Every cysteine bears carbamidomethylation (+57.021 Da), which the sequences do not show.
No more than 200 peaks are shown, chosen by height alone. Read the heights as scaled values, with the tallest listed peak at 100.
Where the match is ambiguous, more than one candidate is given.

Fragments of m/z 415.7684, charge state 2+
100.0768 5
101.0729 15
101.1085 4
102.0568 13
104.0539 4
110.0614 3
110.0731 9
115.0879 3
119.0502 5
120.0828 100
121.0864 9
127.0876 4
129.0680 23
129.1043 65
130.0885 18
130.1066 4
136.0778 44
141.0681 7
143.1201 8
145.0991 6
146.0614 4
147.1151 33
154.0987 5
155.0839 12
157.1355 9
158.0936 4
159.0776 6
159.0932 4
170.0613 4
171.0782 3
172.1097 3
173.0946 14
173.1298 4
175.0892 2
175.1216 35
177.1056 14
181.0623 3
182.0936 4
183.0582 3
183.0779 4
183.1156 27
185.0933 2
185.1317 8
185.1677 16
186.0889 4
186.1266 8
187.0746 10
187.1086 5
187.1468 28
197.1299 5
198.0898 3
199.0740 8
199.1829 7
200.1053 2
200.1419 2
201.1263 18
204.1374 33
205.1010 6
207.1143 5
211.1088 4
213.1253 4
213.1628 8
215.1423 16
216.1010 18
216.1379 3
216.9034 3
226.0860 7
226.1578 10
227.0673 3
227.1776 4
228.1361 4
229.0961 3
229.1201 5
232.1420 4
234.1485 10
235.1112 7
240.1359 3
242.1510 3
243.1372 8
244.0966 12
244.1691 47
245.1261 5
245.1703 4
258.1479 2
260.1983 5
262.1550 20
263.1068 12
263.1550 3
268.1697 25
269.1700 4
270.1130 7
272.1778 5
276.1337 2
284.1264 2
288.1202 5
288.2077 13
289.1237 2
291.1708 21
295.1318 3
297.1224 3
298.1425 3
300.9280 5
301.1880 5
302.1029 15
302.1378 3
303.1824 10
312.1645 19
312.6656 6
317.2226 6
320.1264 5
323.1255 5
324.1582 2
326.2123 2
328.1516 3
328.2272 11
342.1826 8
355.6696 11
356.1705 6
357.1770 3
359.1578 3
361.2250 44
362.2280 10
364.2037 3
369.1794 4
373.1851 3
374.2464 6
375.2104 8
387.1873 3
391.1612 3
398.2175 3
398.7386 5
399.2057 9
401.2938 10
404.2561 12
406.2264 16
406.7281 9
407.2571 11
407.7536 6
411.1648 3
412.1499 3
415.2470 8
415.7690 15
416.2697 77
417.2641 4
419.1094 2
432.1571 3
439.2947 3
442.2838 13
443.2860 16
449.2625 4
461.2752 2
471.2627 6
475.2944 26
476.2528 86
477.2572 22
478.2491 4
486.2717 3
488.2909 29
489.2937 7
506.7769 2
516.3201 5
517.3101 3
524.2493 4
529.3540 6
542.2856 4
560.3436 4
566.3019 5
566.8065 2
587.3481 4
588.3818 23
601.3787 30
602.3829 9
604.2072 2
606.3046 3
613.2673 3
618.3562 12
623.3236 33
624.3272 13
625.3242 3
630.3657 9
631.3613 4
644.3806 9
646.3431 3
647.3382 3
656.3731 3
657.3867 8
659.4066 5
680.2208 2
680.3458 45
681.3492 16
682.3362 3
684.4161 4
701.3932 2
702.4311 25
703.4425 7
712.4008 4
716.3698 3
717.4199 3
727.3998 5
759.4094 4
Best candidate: KTLLMPK 90%
Modified residues: none
Calculated monoisotopic mass: 829.5095 Da
Matched intensity: 17%
Protein match: Isoleucine--tRNA ligase (ileS, A0A1D2JR27)
Order not fixed by the main ion series: none
Marked peaks:
* 129.1043 = y1-H2O
* 244.1691 = y2
* 147.1151 = y1
* 601.3787 = y5
* 488.2909 = y4
* 702.4311 = y6
* 130.0885 = y1-NH3
* 415.7690 = precursor^2
* 407.2571 = precursor-NH3^2
* 226.1578 = y2-H2O
* 602.3829 = y5 isotope
* 375.2104 = y3
* 489.2937 = y4 isotope
* 471.2627 = y4-NH3
* 301.1880 = y5^2
* 587.3481 = b5
* 130.1066 = y1-H2O isotope
* 101.1085 = a1
* 245.1703 = y2 isotope
* 213.1253 = b2-NH3
* 684.4161 = b6
* 104.0539 = M immonium
* 439.2947 = b4-NH3
* 326.2123 = b3-NH3

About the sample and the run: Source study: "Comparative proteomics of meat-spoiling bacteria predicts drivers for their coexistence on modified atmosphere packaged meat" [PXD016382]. Experimental condition: material: bacterial cells; medium: meat simulation medium; time: exponential growth phase. The peptides come from proteins digested with trypsin. Tandem mass spectra were obtained on Q Exactive HF-X by means of HCD fragmentation.